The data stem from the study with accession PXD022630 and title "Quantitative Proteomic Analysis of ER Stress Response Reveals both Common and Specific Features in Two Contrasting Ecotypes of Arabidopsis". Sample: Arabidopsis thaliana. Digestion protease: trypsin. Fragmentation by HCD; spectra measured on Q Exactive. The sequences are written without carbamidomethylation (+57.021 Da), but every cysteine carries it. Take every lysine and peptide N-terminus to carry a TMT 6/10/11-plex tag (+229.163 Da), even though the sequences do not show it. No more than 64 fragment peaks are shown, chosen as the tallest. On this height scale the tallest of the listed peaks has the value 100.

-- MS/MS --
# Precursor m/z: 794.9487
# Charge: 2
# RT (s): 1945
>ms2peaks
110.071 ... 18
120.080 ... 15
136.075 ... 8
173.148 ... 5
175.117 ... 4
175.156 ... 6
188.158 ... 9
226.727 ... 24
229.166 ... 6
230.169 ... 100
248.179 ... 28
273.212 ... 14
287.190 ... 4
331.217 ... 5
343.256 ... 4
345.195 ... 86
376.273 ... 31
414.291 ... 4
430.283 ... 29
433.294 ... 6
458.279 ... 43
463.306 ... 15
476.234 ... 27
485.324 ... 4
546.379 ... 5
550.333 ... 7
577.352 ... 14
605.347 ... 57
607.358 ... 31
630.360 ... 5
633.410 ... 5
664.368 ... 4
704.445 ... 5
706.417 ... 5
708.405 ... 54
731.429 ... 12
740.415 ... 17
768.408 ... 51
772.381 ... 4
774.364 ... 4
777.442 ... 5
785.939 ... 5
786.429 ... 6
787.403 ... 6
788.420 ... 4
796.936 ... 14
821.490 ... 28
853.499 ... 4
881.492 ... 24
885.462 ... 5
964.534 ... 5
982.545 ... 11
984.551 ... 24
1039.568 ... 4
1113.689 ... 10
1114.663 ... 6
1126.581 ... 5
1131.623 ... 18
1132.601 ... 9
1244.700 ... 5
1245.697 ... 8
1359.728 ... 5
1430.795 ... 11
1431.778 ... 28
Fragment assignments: 376.273 = y1, 463.306 = y2, 550.333 = y3, 607.358 = y4, 708.405 = y5, 821.490 = y6, 984.551 = y7, 1131.623 = y8, 1244.700 = y9, 345.195 = b1, 458.279 = b2, 605.347 = b3, 768.408 = b4, 881.492 = b5, 982.545 = b6, 1039.568 = b7, 1126.581 = b8, 964.534 = b6-H2O, 430.283 = a2, 577.352 = a3, 740.415 = a4, 853.499 = a5, 785.939 = precursor-H2O^2+, 786.429 = precursor-NH3^2+, 120.080 = immonium F, 136.075 = immonium Y, 230.169 = tag ion, 1245.697 = y9 isotope
Best match: DIFYITGSSK (99%)
Molecular formula: C68[13C]8H119N13[15N]2O21
Monoisotopic mass: 1587.8914 Da
Cleavages seen: 9 of 9
Order not fixed by the main ion series: none